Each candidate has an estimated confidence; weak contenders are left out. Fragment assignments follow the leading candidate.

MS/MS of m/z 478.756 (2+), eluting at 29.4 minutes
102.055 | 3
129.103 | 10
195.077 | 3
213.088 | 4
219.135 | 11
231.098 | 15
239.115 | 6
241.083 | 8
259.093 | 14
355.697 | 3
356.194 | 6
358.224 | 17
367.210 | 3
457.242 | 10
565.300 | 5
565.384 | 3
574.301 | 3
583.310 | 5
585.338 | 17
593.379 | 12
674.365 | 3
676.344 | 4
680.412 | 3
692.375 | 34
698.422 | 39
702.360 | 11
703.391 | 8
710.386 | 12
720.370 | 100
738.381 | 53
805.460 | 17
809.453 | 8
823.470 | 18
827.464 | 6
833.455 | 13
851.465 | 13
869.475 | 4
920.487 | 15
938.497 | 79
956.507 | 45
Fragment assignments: y_2+ (219.135), y_3+ (356.194), y_4+ (457.242), y_5+ (585.338), y_6+ (698.422), y_7+ (827.464), b_2+ (259.093), b_6+ (738.381), b_7+ (851.465), y_6-H2O+ (680.412), y_7-H2O+ (809.453), b_2-H2O+ (241.083), b_5-H2O+ (583.310), b_6-H2O+ (720.370), b_7-H2O+ (833.455), a_1+ (102.055), a_2+ (231.098), a_6+ (710.386), a_7+ (823.470), parent+ (956.507), int(TH) (239.115), int(KTH) (367.210)
Match: EELKTHIS [near certain]
Modifications: none; Molecular formula: C41H69N11O15; Monoisotopic mass: 955.4975 Da; Explained intensity: 64%; Backbone bonds with an ion: 7 of 7; Protein match: X-ray repair cross-complementing protein 6 (XRCC6, P12956); Location: 562-569; Stretches of unproven order: none

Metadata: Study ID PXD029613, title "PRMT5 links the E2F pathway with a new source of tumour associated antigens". The sample was taken from Homo sapiens. Sample details: strain: HCT116; material: colon cancer cells. These are peptides measured without any protease digest. Source instrument: Orbitrap Fusion Lumos.